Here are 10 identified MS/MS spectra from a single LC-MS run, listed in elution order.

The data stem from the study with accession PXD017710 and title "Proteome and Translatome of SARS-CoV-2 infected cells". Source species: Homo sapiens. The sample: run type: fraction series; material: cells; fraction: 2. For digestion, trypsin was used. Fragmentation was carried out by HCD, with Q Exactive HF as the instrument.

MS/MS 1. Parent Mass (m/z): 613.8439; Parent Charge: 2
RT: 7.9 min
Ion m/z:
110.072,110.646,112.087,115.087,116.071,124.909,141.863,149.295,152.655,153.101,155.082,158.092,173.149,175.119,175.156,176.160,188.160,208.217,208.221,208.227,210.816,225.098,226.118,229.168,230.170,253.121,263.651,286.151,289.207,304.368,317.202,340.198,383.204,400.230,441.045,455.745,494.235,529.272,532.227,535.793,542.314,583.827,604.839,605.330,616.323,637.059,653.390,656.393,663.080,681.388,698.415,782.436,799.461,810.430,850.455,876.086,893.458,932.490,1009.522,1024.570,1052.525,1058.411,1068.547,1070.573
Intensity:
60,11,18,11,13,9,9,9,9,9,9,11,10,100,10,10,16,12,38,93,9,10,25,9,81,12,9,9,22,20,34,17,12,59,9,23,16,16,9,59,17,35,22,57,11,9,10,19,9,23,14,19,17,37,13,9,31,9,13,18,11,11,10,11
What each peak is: y1+ +R at 175.119 | y3+ +PQ at 400.230 | y4+ +E at 529.272 | y7++ +PQR at 455.745 | b1+ +[TMT6plex]-S at 317.202 | b3+ +PQ at 542.314 | b4+ +R at 698.415 | y1-NH3+ at 158.092 | y2-NH3+ at 286.151 | y3-NH3+ at 383.204 | y7-NH3+ at 893.458 | b4-NH3+ at 681.388 | b5-NH3+ at 810.430 | a1+ at 289.207 | parent-H2O++ at 604.839 | parent-NH3++ at 605.330 | imm R-NH3 at 112.087 | tag ion at 230.170
Peptide call: [TMT6plex]-SPQREPQR [fairly confident]
Matched intensity: 43%; Order not fixed by the main ion series: P2-Q3, P6-Q7

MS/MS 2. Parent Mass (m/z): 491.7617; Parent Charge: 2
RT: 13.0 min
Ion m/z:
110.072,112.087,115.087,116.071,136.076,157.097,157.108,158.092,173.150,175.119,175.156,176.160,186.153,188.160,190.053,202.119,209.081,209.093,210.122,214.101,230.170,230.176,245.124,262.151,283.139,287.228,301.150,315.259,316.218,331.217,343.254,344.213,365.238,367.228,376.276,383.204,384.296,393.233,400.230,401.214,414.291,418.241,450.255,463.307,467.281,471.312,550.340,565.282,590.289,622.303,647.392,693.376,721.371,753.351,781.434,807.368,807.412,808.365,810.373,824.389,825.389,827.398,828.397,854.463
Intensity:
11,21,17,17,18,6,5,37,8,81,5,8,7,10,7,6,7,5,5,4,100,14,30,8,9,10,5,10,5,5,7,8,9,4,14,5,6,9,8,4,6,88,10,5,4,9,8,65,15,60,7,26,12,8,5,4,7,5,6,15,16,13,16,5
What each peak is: y1+ +R at 175.119 | y2+ +S at 262.151 | y4+ +GV at 418.241 | y6+ +GD at 590.289 | b1+ +[TMT6plex]-Y at 393.233 | b2+ +G at 450.255 | b3+ +D at 565.282 | b4+ +G at 622.303 | b5+ +V at 721.371 | y1-H2O+ at 157.108 | y1-NH3+ at 158.092 | y2-NH3+ at 245.124 | y4-H2O+ at 400.230 | y4-NH3+ at 401.214 | a1+ at 365.238 | a5+ at 693.376 | int(GV) at 157.097 | imm R-NH3 at 112.087 | imm Y at 136.076 | tag ion at 230.170
Peptide call: [TMT6plex]-YGDGVSR [confident]
Matched intensity: 63%; Order not fixed by the main ion series: none

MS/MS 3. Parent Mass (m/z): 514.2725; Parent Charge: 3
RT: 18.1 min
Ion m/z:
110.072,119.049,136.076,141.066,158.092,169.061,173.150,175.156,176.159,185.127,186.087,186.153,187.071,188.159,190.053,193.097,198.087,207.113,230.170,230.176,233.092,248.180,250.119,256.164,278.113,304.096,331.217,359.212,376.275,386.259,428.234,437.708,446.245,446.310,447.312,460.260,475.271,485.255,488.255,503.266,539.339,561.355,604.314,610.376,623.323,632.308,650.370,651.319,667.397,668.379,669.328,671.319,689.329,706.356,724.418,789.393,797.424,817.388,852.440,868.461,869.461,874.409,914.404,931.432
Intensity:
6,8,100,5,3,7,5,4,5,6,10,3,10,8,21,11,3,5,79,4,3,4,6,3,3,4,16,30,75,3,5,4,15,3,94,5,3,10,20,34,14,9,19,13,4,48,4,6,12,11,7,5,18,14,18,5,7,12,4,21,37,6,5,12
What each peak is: y1+ +K[TMT6plex] at 376.275 | y2+ +A at 447.312 | y3+ +Y at 610.376 | y4+ +G at 667.397 | y5+ +G at 724.418 | b1+ +[TMT6plex]-E at 359.212 | b2+ +S at 446.245 | b3+ +G at 503.266 | b4+ +E at 632.308 | b5+ +G at 689.329 | b6+ +Q at 817.388 | b7+ +G at 874.409 | b8+ +G at 931.432 | y4-NH3+ at 650.370 | b2-H2O+ at 428.234 | b3-H2O+ at 485.255 | b5-H2O+ at 671.319 | b8-NH3+ at 914.404 | a1+ at 331.217 | a3+ at 475.271 | a4+ at 604.314 | a6+ at 789.393 | int(GQ-CO) at 158.092 | int(GE-H2O) at 169.061 | int(GQ) at 186.087 | int(GE) at 187.071 | int(GGY) at 278.113 | imm Y at 136.076 | tag ion at 230.170
Peptide call: [TMT6plex]-ESGEGQGGYAK[TMT6plex] [confident]
Matched intensity: 70%; Order not fixed by the main ion series: none

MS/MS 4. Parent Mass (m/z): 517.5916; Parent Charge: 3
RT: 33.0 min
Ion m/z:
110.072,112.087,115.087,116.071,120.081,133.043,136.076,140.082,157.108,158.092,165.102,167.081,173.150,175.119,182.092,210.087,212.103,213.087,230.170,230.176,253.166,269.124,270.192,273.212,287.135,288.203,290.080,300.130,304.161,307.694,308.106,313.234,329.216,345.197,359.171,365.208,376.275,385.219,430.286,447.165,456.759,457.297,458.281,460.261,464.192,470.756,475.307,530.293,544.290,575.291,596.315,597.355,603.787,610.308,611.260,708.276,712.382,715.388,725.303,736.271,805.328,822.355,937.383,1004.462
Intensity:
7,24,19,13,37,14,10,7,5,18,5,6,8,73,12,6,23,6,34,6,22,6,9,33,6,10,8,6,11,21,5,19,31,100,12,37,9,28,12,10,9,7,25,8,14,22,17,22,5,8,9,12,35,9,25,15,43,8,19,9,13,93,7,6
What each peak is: y1+ +R at 175.119 | y2+ +E at 304.161 | y3+ +C[Carbamidomethyl] at 464.192 | y4+ +F at 611.260 | y5+ +N at 725.303 | y6+ +P at 822.355 | y7+ +D at 937.383 | y9++ +IR at 603.787 | b1+ +[TMT6plex]-D at 345.197 | b2+ +I at 458.281 | b3++ +R at 307.694 | b4++ +D at 365.208 | b6++ +PN at 470.756 | b7++ +F at 544.290 | y1-H2O+ at 157.108 | y1-NH3+ at 158.092 | y2-NH3+ at 287.135 | y3-NH3+ at 447.165 | y5-NH3+ at 708.276 | y6-NH3+ at 805.328 | b3-NH3+ at 597.355 | b4-NH3+ at 712.382 | a2+ at 430.286 | int(PN) at 212.103 | int(DP) at 213.087 | int(IR) at 270.192 | int(C[Carbamidomethyl]E) at 290.080 | int(FC[Carbamidomethyl]) at 308.106 | int(PNF) at 359.171 | int(IRD) at 385.219 | imm R-NH3 at 112.087 | imm F at 120.081 | imm C(cam) at 133.043 | tag ion at 230.170
Peptide call: [TMT6plex]-DIRDPNFC[Carbamidomethyl]ER [confident]
Matched intensity: 70%; Order not fixed by the main ion series: none

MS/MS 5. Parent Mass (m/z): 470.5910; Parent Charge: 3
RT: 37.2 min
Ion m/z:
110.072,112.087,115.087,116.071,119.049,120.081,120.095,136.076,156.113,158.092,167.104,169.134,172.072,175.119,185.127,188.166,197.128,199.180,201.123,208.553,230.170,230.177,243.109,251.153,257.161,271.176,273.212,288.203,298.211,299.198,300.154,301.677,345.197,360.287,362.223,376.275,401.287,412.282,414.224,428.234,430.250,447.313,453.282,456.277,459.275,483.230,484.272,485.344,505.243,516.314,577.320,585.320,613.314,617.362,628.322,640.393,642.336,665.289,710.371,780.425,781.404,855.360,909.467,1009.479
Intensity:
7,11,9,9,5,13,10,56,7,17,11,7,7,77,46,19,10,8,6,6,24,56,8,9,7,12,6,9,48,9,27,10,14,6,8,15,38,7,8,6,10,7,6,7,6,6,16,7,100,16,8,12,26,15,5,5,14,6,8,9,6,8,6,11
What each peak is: y1+ +R at 175.119 | y2+ +I at 288.203 | y3+ +I at 401.287 | y4+ +D at 516.314 | y5+ +T at 617.362 | y6+ +Y at 780.425 | y7+ +E at 909.467 | b1+ +[TMT6plex]-D at 345.197 | b2++ +R at 251.153 | b6+ at 1009.479 | b6++ at 505.243 | y1-NH3+ at 158.092 | y2-NH3+ at 271.176 | b2-NH3+ at 484.272 | b3-NH3+ at 613.314 | imm R-NH3 at 112.087 | imm Y at 136.076 | tag ion at 230.170
Peptide call: [TMT6plex]-DREYTDIIR [confident]
Matched intensity: 47%; Order not fixed by the main ion series: none

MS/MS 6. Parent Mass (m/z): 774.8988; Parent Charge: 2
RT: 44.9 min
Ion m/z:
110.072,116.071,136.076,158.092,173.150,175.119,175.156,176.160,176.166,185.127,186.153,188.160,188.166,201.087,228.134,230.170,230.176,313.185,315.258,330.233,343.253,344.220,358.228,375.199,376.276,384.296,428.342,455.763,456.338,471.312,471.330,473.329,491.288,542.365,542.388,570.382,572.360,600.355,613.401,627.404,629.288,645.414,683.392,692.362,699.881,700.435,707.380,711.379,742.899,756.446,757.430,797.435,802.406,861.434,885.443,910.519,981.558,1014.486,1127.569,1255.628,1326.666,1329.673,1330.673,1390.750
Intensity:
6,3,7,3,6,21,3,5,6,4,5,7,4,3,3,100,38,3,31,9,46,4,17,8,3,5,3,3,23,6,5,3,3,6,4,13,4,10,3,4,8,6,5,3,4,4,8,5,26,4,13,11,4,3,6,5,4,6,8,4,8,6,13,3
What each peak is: y1+ +R at 175.119 | y3+ +AE at 375.199 | y7+ at 802.406 | b1+ +[TMT6plex]-Q at 358.228 | b2+ +L at 471.312 | b3+ +E at 600.355 | b5+ +M[Oxidation]N at 861.434 | y1-NH3+ at 158.092 | y8-CH4SO+ at 885.443 | y9-CH4SO+ at 1014.486 | y10-CH4SO+ at 1127.569 | b4-CH4SO+ at 683.392 | b5-CH4SO+ at 797.435 | b6-CH4SO+ at 910.519 | b7-CH4SO+ at 981.558 | a1+ at 330.233 | a3+ at 572.360 | parent-CH4SO++ at 742.899 | tag ion at 230.170
Peptide call: [TMT6plex]-QLEM[Oxidation]NLAEAER [fairly confident]
Matched intensity: 42%; Order not fixed by the main ion series: L6-E8, A9-E10

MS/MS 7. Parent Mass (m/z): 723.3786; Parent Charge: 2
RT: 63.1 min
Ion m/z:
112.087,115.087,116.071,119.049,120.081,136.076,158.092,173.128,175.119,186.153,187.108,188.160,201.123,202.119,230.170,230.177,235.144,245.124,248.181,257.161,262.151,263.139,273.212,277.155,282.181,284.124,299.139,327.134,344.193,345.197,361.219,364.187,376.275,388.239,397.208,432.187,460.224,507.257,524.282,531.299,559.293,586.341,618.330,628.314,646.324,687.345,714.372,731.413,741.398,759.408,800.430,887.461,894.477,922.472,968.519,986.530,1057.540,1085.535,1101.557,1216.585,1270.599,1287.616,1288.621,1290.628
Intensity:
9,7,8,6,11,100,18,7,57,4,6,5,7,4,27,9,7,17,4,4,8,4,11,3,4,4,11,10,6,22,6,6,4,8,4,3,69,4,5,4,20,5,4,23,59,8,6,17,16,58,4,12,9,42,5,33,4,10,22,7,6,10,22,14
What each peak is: y1+ +R at 175.119 | y2+ +S at 262.151 | y3+ +V at 361.219 | y4+ +Y at 524.282 | y5+ +Y at 687.345 | y6+ +I at 800.430 | y7+ +S at 887.461 | y8+ +V at 986.530 | y9+ +D at 1101.557 | b1+ +[TMT6plex]-D at 345.197 | b2+ +D at 460.224 | b3+ +V at 559.293 | b4+ +S at 646.324 | b5+ +I at 759.408 | b6+ +Y at 922.472 | b7+ +Y at 1085.535 | y1-NH3+ at 158.092 | y2-NH3+ at 245.124 | y3-NH3+ at 344.193 | y4-NH3+ at 507.257 | y8-H2O+ at 968.519 | b4-H2O+ at 628.314 | b5-H2O+ at 741.398 | a3+ at 531.299 | a4+ at 618.330 | a5+ at 731.413 | a6+ at 894.477 | a7+ at 1057.540 | parent-H2O++ at 714.372 | int(SI-CO) at 173.128 | int(VS) at 187.108 | int(SI) at 201.123 | int(YV-CO) at 235.144 | int(YV) at 263.139 | int(IY) at 277.155 | int(YY-CO) at 299.139 | int(YY) at 327.134 | int(SIY) at 364.187 | imm R-NH3 at 112.087 | imm Y at 136.076 | tag ion at 230.170
Peptide call: [TMT6plex]-DDVSIYYVSR [confident]
Matched intensity: 82%; Order not fixed by the main ion series: none

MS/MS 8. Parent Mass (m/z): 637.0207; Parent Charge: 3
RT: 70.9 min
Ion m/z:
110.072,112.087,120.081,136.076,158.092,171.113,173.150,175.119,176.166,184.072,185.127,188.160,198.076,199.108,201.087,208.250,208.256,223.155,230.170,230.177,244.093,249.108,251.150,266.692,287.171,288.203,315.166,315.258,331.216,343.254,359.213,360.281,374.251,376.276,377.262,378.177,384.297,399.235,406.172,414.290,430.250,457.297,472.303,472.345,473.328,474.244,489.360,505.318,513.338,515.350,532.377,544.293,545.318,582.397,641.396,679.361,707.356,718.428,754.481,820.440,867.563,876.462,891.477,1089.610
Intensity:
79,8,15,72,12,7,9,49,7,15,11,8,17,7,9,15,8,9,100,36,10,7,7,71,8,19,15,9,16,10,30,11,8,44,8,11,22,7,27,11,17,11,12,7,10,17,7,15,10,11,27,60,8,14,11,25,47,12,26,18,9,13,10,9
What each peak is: y1+ +R at 175.119 | y2+ +K[TMT6plex] at 532.377 | y2++ at 266.692 | y7+ at 1089.610 | b1+ +[TMT6plex]-E at 359.213 | b2+ +A at 430.250 | b3+ +N at 544.293 | b4+ +Y at 707.356 | b5+ +I at 820.440 | b6+ +A at 891.477 | y1-NH3+ at 158.092 | y2-NH3+ at 515.350 | a1+ at 331.216 | a4+ at 679.361 | imm R-NH3 at 112.087 | imm Y at 136.076 | tag ion at 230.170
Peptide call: [TMT6plex]-EANYIAEELDK[TMT6plex]R [confident]
Matched intensity: 47%; Order not fixed by the main ion series: E7-D10

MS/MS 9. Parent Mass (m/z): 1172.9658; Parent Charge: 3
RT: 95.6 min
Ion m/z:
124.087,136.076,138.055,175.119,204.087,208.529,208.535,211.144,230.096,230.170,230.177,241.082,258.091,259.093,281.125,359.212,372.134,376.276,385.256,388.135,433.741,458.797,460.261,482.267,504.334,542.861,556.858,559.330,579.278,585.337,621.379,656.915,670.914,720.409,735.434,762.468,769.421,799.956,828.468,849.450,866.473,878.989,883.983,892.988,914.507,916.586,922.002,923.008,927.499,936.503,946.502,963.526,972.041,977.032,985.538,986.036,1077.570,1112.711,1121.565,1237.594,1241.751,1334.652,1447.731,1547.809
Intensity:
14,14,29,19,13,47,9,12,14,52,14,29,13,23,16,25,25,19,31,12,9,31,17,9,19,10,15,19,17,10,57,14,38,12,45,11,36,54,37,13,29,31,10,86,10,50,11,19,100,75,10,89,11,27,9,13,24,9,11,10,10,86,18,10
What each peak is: y1+ +R at 175.119 | y3+ +PL at 385.256 | y5+ +AE at 585.337 | y7+ +PS at 769.421 | y8+ +P at 866.473 | y8++ at 433.741 | y9+ +P at 963.526 | y9++ at 482.267 | y10+ +N at 1077.570 | y11+ +C[Carbamidomethyl] at 1237.594 | y12+ +P at 1334.652 | y13+ +L at 1447.731 | b1+ +[TMT6plex]-E at 359.212 | b2+ +T at 460.261 | b3+ +V at 559.330 | b4+ +K[TMT6plex] at 916.586 | b4++ at 458.797 | b6+ +PV at 1112.711 | b6++ at 556.858 | b7+ +E at 1241.751 | b7++ at 621.379 | b8++ +V at 670.914 | b9++ +E at 735.434 | b10++ +E at 799.956 | b11++ +G at 828.468 | b12++ +E at 892.988 | b13++ +S at 936.503 | b14++ +V at 986.036 | y8-NH3+ at 849.450 | y9-NH3+ at 946.502 | b12-H2O++ at 883.983 | b13-H2O++ at 927.499 | b14-H2O++ at 977.032 | int(LP) at 211.144 | int(PC[Carbamidomethyl]-CO) at 230.096 | int(EE-H2O) at 241.082 | int(PC[Carbamidomethyl]) at 258.091 | int(EE) at 259.093 | int(PC[Carbamidomethyl]N) at 372.134 | int(PPPSAE) at 579.278 | tag ion at 230.170
Peptide call: [TMT6plex]-ETVK[TMT6plex]PVEVEEGESVVLPC[Carbamidomethyl]NPPPSAEPLR [confident]
Matched intensity: 78%; Order not fixed by the main ion series: P5-V6, P22-S23, A24-E25, P26-L27

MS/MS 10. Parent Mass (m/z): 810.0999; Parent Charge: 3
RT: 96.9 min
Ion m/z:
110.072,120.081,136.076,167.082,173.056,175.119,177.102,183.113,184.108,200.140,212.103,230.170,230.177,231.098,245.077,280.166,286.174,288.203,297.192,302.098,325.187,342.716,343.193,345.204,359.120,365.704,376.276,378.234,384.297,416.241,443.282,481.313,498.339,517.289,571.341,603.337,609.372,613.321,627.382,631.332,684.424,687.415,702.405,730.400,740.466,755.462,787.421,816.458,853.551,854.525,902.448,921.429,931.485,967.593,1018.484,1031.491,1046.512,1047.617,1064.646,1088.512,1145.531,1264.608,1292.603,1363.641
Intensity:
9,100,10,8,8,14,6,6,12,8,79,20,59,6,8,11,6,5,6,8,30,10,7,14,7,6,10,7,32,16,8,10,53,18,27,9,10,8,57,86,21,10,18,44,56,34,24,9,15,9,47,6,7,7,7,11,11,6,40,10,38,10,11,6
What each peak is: y1+ +R at 175.119 | y7+ at 687.415 | y8+ +E at 816.458 | y9+ +D at 931.485 | y10+ +D at 1046.512 | b2+ +[TMT6plex]-NV at 443.282 | b3+ +Q at 571.341 | b4+ +L at 684.424 | b5+ +A at 755.462 | b6+ +V at 854.525 | tag ion at 230.170
Peptide call: [TMT6plex]-NVQLAVTEAQVDDEGGTLIAR [fairly confident]
Matched intensity: 13%; Order not fixed by the main ion series: N1-V2, T7-V11, G15-A20